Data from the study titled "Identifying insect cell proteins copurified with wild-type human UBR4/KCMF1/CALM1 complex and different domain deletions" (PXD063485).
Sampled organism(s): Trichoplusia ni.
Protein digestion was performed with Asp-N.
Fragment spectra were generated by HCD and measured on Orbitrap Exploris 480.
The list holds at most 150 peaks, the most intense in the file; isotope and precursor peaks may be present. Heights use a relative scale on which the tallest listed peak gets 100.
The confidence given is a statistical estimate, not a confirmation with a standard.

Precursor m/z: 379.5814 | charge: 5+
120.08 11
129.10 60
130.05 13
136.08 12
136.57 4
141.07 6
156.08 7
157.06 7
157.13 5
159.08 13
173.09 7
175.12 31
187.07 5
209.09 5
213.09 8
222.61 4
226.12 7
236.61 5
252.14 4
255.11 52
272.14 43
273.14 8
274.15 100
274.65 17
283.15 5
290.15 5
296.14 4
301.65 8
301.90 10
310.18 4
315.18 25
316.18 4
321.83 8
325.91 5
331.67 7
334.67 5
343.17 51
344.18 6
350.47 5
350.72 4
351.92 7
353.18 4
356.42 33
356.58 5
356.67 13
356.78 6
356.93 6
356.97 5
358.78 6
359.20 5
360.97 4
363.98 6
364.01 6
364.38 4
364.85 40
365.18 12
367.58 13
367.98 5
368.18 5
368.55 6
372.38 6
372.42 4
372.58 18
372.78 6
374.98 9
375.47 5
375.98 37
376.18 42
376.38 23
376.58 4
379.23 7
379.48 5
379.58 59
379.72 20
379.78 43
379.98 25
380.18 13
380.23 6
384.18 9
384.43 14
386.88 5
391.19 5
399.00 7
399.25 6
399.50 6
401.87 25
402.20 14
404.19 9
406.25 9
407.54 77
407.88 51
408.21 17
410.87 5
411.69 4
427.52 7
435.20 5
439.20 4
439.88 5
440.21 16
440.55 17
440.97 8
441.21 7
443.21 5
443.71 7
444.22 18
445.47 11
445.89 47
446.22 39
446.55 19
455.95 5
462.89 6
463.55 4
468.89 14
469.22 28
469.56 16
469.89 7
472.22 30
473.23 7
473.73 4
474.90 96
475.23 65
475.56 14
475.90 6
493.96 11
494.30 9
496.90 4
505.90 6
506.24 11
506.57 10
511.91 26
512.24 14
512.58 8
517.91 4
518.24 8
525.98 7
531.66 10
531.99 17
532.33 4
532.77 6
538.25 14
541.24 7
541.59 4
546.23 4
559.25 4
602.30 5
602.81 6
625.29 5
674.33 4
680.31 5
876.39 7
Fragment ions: 136.57 (b2^2+); 175.12 (y1); 226.12 (y5^3+); 236.61 (b4^2+); 255.11 (b2-NH3); 272.14 (b2); 273.14 (b2 iso1); 274.15 (y4^2+); 274.65 (y4^2+ iso1); 290.15 (y2); 315.18 (a3); 316.18 (a3 iso1); 321.83 (y7^3+); 343.17 (b3); 344.18 (b3 iso1); 356.58 (y14^5+); 356.78 (y14^5+ iso1); 364.85 (y8^3+); 365.18 (y8^3+ iso1); 375.98 (precursor-H2O^5+); 376.18 (precursor-NH3^5+); 376.38 (precursor-NH3^5+ iso1); 376.58 (precursor-NH3^5+ iso2); 379.58 (precursor^5+); 379.78 (precursor^5+ iso1); 379.98 (precursor^5+ iso2); 380.18 (precursor^5+ iso3); 404.19 (y6^2+); 407.54 (y9^3+); 407.88 (y9^3+ iso1); 408.21 (y9^3+ iso2); 444.22 (a4); 445.89 (y10^3+); 446.22 (y10^3+ iso1); 446.55 (y10^3+ iso2); 472.22 (b4); 473.23 (y7-H2O^2+); 473.73 (y7-NH3^2+); 474.90 (y11^3+); 475.23 (y11^3+ iso1); 475.56 (y11^3+ iso2); 475.90 (y11^3+ iso3); 517.91 (y12^3+); 518.24 (int RMET); 538.25 (y8-NH3^2+); 541.24 (b5-H2O); 541.59 (y13^3+); 546.23 (int ERME); 559.25 (b5); 602.30 (y9-NH3^2+)
Candidate: DRAESDKERMETRDR
Match probability: 99%
Elemental formula: C72H124N28O30S
Theoretical neutral mass: 1892.8759 Da
Precursor mass error: -2.8 ppm
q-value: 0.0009
From protein: Protein PRRC2C-like (LOC113493000, A0A7E5VE28)
Location: 499-513
Organism: Trichoplusia ni
Order not shown by the fragments: T12-R13